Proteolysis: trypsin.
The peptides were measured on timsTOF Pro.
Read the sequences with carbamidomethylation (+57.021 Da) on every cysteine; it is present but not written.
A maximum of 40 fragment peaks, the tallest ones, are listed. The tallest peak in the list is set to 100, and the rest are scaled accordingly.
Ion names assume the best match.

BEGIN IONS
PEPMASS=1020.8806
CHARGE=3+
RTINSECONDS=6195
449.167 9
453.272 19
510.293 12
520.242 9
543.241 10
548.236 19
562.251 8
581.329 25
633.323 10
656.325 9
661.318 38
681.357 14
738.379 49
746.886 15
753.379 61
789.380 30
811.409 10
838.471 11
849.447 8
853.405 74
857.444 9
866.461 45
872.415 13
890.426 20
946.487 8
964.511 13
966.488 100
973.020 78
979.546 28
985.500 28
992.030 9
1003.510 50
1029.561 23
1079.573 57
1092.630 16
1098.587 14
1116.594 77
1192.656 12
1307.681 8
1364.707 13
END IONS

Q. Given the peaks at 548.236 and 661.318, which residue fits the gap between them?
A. The gap amounts to 113.082; the matching residue is leucine or isoleucine (L/I) at residue mass 113.084.

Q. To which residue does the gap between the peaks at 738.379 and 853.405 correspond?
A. gap=115.026; residue=aspartate (D); residue mass=115.027

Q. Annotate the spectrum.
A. y(4) (510.29), y(6) (681.36), y(7) (738.38), y(8) (853.41), y(9) (966.49), y(10) (1079.57), y(11) (1192.66), y(12) (1307.68), y(13) (1364.71), y(14) 2+ (746.89), y(15) 2+ (811.41), y(18) 2+ (973.02), y(19) 2+ (1029.56), b(5) (548.24), b(6) (661.32), b(7) (789.38), b(8) (890.43), b(9) (1003.51), b(10) (1116.59), y(18)-NH3 2+ (964.51), b(8)-H2O (872.42), b(9)-H2O (985.50), b(10)-H2O (1098.59), a(5) (520.24), a(6) (633.32), int. PLLE (453.27), int. PLLEQ (581.33)

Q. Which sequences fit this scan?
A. AVDDFIQTLIPLLEQGDIIIDGGNSLYK
Match confidence: very strong